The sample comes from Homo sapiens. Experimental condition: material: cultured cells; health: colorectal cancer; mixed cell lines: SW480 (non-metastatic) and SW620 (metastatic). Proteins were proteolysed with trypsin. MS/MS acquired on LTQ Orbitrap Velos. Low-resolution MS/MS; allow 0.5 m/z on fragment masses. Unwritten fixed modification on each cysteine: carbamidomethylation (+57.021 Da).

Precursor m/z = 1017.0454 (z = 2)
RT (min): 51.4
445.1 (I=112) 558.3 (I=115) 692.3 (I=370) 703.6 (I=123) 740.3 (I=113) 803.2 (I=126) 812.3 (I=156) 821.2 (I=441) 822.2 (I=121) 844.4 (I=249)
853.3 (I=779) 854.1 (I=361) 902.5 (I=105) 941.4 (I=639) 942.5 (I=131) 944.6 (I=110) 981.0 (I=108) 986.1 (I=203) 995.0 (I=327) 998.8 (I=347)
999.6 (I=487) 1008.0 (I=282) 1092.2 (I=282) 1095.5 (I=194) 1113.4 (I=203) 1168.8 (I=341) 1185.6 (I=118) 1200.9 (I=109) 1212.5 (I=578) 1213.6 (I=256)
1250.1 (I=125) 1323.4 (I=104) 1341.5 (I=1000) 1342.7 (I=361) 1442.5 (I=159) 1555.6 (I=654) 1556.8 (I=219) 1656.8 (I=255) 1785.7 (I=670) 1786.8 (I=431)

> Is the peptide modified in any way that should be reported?
None.

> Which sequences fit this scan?
1) VIDLTRNEATVETLTETK: high

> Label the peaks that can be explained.
mz,ion
692.3,y6
821.2,y7
1092.2,y10
853.3,y15^2
812.3,b7
941.4,b8
1113.4,b10
1212.5,b11
1341.5,b12
1442.5,b13
1555.6,b14
1656.8,b15
1785.7,b16
803.2,y7-18
844.4,y15-18^2
1095.5,b10-18
1323.4,b12-18
1008.0,parent-18^2
822.2,y7 isotope
942.5,b8 isotope
1213.6,b11 isotope
1342.7,b12 isotope
1556.8,b14 isotope
1786.8,b16 isotope